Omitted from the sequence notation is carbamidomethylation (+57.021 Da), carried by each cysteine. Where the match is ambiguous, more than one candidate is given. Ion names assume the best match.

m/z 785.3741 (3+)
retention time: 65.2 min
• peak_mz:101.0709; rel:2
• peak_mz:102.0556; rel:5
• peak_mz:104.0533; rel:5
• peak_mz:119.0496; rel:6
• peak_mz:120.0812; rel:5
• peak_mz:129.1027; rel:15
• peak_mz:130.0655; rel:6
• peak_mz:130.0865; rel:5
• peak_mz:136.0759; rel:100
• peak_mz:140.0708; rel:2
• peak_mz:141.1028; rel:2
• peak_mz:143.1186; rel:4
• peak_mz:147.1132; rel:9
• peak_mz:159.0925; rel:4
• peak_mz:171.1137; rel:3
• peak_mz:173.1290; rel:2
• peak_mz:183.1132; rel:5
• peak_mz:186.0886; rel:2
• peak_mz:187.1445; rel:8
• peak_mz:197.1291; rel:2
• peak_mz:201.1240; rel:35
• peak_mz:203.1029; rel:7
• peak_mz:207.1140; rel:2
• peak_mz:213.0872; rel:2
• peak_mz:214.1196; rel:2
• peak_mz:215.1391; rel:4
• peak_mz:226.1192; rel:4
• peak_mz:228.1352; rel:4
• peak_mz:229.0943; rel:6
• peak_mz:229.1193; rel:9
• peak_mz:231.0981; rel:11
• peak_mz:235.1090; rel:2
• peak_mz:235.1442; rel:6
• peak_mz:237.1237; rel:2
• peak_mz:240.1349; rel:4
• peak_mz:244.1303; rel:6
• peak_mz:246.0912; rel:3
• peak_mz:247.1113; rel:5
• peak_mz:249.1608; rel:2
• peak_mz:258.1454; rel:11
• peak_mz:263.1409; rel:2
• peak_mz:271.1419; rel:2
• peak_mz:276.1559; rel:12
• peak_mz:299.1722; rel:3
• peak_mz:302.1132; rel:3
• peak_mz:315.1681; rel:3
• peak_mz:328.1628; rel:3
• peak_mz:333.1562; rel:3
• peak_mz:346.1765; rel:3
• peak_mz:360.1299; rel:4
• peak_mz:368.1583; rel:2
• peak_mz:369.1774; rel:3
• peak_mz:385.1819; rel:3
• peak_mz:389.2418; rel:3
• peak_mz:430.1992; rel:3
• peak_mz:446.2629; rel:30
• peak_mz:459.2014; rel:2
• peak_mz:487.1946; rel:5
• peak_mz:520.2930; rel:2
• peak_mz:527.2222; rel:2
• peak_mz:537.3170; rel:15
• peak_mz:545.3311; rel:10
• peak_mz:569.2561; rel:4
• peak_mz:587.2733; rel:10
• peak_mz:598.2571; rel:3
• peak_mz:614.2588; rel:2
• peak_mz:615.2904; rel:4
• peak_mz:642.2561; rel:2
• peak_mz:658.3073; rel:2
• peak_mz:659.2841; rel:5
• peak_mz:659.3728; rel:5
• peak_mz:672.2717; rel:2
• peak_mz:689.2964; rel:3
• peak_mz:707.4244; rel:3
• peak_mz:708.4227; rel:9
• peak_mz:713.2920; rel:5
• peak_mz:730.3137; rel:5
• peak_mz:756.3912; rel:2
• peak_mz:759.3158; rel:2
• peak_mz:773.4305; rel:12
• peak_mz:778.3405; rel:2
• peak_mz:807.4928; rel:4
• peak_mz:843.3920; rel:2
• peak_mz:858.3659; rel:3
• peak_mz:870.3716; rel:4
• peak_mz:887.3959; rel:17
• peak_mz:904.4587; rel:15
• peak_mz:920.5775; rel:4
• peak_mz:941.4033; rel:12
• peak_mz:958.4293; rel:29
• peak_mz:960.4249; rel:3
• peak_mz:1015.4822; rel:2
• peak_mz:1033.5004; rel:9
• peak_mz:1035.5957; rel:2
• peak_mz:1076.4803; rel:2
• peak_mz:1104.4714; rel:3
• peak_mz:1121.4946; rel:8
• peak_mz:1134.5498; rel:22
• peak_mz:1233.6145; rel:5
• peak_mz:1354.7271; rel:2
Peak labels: 147.1132 y1, 276.1559 y2, 389.2418 y3, 446.2629 y4, 545.3311 y5, 659.3728 y6, 904.4587 y8, 1033.5004 y9, 1134.5498 y10, 1233.6145 y11, 229.1193 b2, 587.2733 b5, 887.3959 b7, 958.4293 b8, 1121.4946 b9, 129.1027 y1-H2O, 130.0865 y1-NH3, 258.1454 y2-H2O, 756.3912 y7-NH3, 1015.4822 y9-H2O, 569.2561 b5-H2O, 870.3716 b7-NH3, 941.4033 b8-NH3, 1104.4714 b9-NH3, 201.1240 a2, 143.1186 GI-CO internal, 171.1137 GI internal, 186.0886 NA internal, 203.1029 TE-CO internal, 207.1140 AY-CO internal, 213.0872 TE-H2O internal, 214.1196 NV internal, 229.0943 NN internal, 231.0981 TE internal, 235.1090 AY internal, 235.1442 YV-CO internal, 244.1303 DK internal, 246.0912 MN internal, 263.1409 YV internal, 271.1419 NVG internal, 302.1132 DW internal, 328.1628 NNV internal, 385.1819 NNVG internal, 459.2014 MNNV internal, 487.1946 DWNA internal, 102.0556 immonium E, 104.0533 immonium M, 136.0759 immonium Y, 159.0925 immonium W
Match: DIDKDWNAYVTEMNNVGIEK
Certainty: 99%
PTMs: none
Calculated mass: 2353.0896 Da
Mass error: +4.6 ppm
Explained intensity: 71%
Cleavages seen: 14 of 19

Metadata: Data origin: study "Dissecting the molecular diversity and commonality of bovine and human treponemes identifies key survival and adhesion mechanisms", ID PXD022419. Experimental condition: material: cell pellet. Digest: trypsin. The instrument was Q Exactive.